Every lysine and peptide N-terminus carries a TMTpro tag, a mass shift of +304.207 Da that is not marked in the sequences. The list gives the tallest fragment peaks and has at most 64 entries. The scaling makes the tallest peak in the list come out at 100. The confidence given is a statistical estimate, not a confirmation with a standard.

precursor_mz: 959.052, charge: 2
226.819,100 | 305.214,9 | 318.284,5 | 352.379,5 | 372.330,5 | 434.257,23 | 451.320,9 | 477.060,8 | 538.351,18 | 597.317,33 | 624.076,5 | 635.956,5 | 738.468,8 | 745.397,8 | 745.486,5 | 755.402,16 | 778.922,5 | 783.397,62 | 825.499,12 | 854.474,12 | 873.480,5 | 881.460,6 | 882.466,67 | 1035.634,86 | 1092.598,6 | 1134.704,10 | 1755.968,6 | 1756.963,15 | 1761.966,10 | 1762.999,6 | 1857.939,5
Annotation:
305.214: cleaved tag
434.257: b1
451.320: y1
538.351: y2
597.317: b2
738.468: y4
755.402: a3
783.397: b3
825.499: y5
854.474: a4
882.466: b4
1035.634: y7
1092.598: b6
1134.704: y8
Sequence: EYWVPISSLSK [0.99]
Mods: only the fixed ones; Molecular formula: C78[13C]14H143N15[15N]4O24; Calculated monoisotopic mass: 1916.0904 Da; Bonds covered: 8 of 10; Protein match: Serine aminopeptidase S33 domain-containing protein (Bd0878, Q6MPH6); Residues: 519-529; Protein's organism: Bdellovibrio bacteriovorus; Neutral mass: 1916.089 Da

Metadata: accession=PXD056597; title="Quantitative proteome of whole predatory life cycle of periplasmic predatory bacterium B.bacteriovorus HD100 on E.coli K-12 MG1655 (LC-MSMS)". Origin (species): Bdellovibrio bacteriovorus HD100. The sample: strain: HD100 and K-12 MG1655; material: cell pellet; genotype: wild type; medium: Ca/HEPES buffer. Proteolysis was carried out with trypsin. Acquisition instrument: Orbitrap Fusion Lumos.